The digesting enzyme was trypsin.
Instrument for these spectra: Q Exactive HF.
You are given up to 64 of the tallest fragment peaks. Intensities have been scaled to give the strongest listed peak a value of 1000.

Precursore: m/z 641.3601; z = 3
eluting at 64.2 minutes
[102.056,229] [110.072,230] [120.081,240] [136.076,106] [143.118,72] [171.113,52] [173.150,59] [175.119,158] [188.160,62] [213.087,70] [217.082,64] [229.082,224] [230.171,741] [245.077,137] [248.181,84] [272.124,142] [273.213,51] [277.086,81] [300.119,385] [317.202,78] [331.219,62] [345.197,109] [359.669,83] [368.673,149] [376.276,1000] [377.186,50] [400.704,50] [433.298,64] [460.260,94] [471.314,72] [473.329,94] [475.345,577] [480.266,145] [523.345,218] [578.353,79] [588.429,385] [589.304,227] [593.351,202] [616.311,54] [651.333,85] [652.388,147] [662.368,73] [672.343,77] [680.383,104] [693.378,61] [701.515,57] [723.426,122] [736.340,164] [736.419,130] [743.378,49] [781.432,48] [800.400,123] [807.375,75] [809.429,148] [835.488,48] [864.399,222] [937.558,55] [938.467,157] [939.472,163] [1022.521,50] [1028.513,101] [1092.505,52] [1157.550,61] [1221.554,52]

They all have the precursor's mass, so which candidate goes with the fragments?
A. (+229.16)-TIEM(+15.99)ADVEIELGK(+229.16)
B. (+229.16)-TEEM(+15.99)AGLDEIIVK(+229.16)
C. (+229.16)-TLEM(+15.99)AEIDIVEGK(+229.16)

Choice B ((+229.16)-TEEM(+15.99)AGLDEIIVK(+229.16)). Matches (b and y ions) = 3 for A, 12 for B and 3 for C.

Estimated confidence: 99%
Assignments:
imm. E: 102.056
intact tag: 230.171
b1: 331.219
y1: 376.276
b2: 460.260
y2: 475.345
y3: 588.429
b3: 589.304
b4-CH4SO: 672.343
y4: 701.515
b4: 736.340
b5-CH4SO: 743.378
b6-CH4SO: 800.400
b5: 807.375
b6: 864.399
b8-CH4SO: 1028.513
b8: 1092.505
b9-CH4SO: 1157.550
b9: 1221.554